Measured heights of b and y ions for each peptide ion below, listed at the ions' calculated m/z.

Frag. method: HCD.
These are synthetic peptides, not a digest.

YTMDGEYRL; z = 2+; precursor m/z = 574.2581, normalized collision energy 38
132.102	2	y1
265.118	21	b2
288.203	5	y2
451.266	46	y3
568.207	1	b5
580.309	5	y4
637.330	100	y5
752.357	79	y6
883.398	83	y7
984.445	35	y8

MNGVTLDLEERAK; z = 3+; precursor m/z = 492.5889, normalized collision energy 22
147.113	1	y1
218.150	1	y2
246.091	14	b2
303.112	3	b3
373.214	5	y6 2+
374.251	1	y3
402.181	1	b4
430.727	2	y7 2+
503.294	3	y4
537.793	44	y9 2+
587.327	8	y10 2+
615.838	89	y11 2+
629.808	5	b11 2+
632.336	3	y5
672.859	100	y12 2+
731.339	2	b7
745.420	3	y6
860.447	2	y7
1074.579	2	y9

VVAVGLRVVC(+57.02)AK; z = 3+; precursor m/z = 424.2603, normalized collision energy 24
147.113	1	y1
199.144	8	b2
218.150	1	y2
270.181	1	b3
378.181	1	y3
423.255	1	y7 2+
451.766	4	y8 2+
477.249	1	y4
501.300	7	y9 2+
536.818	100	y10 2+
576.317	1	y5
586.353	24	y11 2+
695.456	1	b7
732.419	1	y6
902.524	1	y8

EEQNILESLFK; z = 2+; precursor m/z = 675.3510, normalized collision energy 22
147.113	10	y1
259.092	7	b2
294.181	14	y2
387.151	4	b3
407.265	5	y3
482.279	1	y8 2+
494.297	24	y4
501.194	4	b4
546.308	23	y9 2+
610.830	2	y10 2+
614.278	13	b5
623.340	35	y5
727.362	3	b6
736.424	100	y6
849.508	16	y7
856.405	2	b7
943.437	1	b8
963.551	23	y8
1056.521	1	b9
1091.609	14	y9
1203.589	2	b10

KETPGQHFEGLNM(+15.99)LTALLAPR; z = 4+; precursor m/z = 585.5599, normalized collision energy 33
172.108	1	y3 2+
175.119	15	y1
228.650	2	y4 2+
258.145	5	b2
272.172	18	y2
285.192	4	y5 2+
309.156	1	b8 3+
343.209	52	y3
359.193	9	b3
371.235	2	y7 2+
389.696	8	b7 2+
446.886	4	b12 3+
456.293	96	y4
463.230	5	b8 2+
495.898	48	b13 3+
513.267	1	b5
527.751	6	b9 2+
533.593	1	b14 3+
556.262	28	b10 2+
566.971	1	y15 3+
567.275	20	b15 3+
569.377	66	y5
590.954	3	b16 3+
612.804	33	b11 2+
640.414	83	y6
641.325	4	b6
669.826	100	b12 2+
741.462	59	y7
743.343	51	b13 2+
778.384	4	b7
799.885	6	b14 2+
850.409	3	b15 2+
885.928	7	b16 2+
942.470	2	b17 2+
1041.544	1	y19 2+

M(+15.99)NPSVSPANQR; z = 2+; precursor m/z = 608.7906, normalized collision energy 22
175.119	2	y1
262.086	100	b2
303.178	3	y2
359.138	5	b3
417.220	3	y3
446.170	9	b4
478.251	64	y9 2+
488.258	1	y4
535.273	4	y10 2+
545.239	19	b5
585.310	47	y5
632.271	19	b6
672.342	86	y6
771.411	13	y7
800.361	1	b8
858.443	8	y8
914.404	1	b9
955.496	91	y9
1042.462	1	b10
1069.538	2	y10

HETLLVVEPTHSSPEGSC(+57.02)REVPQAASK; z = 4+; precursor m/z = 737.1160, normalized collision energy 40
147.113	49	y1
234.145	61	y2
267.109	100	b2
305.182	25	y3
329.186	6	y9 3+
368.156	19	b3
376.219	26	y4
481.241	32	b4
573.290	6	y10 2+
594.325	57	b5
601.330	47	y6
693.393	51	b6
758.365	16	y14 2+
792.461	14	b7
801.881	9	y15 2+
845.397	17	y16 2+
913.926	12	y17 2+
921.504	7	b8
1012.976	16	y19 2+
1289.627	9	y12
1289.650	9	y24 2+
1515.722	12	y14
1602.754	9	y15

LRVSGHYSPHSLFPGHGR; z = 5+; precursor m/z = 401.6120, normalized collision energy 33
175.119	53	y1
185.103	45	y3 2+
232.140	71	y2
262.140	62	y5 2+
270.192	12	b2
325.690	30	b6 2+
333.179	8	b9 3+
335.675	17	y6 2+
369.199	33	y3
378.865	20	b10 3+
407.222	22	b7 2+
407.876	34	b11 3+
426.221	57	y4
450.738	57	b8 2+
499.264	17	b9 2+
504.262	13	y9 2+
513.314	45	b5
523.274	100	y5
567.794	13	b10 2+
611.310	18	b11 2+
650.373	32	b6
900.469	10	b8

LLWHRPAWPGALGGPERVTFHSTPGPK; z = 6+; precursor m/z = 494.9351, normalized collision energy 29
147.113	3	y1
227.175	5	b2
244.166	5	y2
301.187	2	y3
354.199	4	b8 3+
362.193	10	y7 2+
398.240	11	y4
413.255	1	b3
435.727	1	y8 2+
437.756	6	b7 2+
452.574	1	y12 3+
484.925	8	y13 3+
485.938	1	b13 3+
499.287	3	y5
503.932	13	y14 3+
504.946	1	b14 3+
522.939	100	y15 3+
530.796	36	b8 2+
537.297	2	b15 3+
550.314	3	b4
560.634	28	y16 3+
579.322	3	b9 2+
580.311	2	b16 3+
584.313	10	y17 3+
586.320	13	y6
603.320	8	y18 3+
607.833	40	b10 2+
613.836	1	y11 2+
635.671	3	y19 3+
643.351	34	b11 2+
665.367	2	b18 3+
678.357	1	y12 2+
706.415	2	b5
723.378	4	y7
726.883	4	y13 2+
755.394	4	y14 2+
783.905	22	y15 2+
840.447	1	y16 2+
870.447	1	y8
874.505	2	b7
1060.584	4	b8

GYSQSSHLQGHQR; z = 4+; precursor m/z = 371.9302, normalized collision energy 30
175.119	27	y1
220.622	11	y3 2+
221.092	11	b2
292.491	12	y7 3+
303.178	31	y2
321.502	5	y8 3+
350.513	11	y9 3+
369.704	12	y6 2+
438.233	61	y7 2+
440.236	17	y3
481.749	29	y8 2+
497.258	85	y4
525.265	98	y9 2+
625.316	100	y5
738.401	74	y6
875.459	4	y7

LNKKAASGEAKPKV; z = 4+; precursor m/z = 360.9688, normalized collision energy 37
118.086	19	y1
172.121	4	y3 2+
228.134	8	b2
236.168	1	y4 2+
246.181	41	y2
271.687	5	y5 2+
296.171	1	y9 3+
313.703	1	b6 2+
336.208	5	y6 2+
343.234	100	y3
356.229	3	b3
364.719	5	y7 2+
385.730	1	b8 2+
399.231	2	b12 3+
408.235	11	y8 2+
443.753	1	y9 2+
450.251	1	b9 2+
471.329	11	y4
479.272	2	y10 2+
485.769	1	b10 2+
542.366	11	y5
543.319	5	y11 2+
555.361	2	b5
626.398	1	b6
671.409	4	y6
728.430	7	y7
815.462	5	y8
886.499	2	y9
899.495	1	b9
957.536	2	y10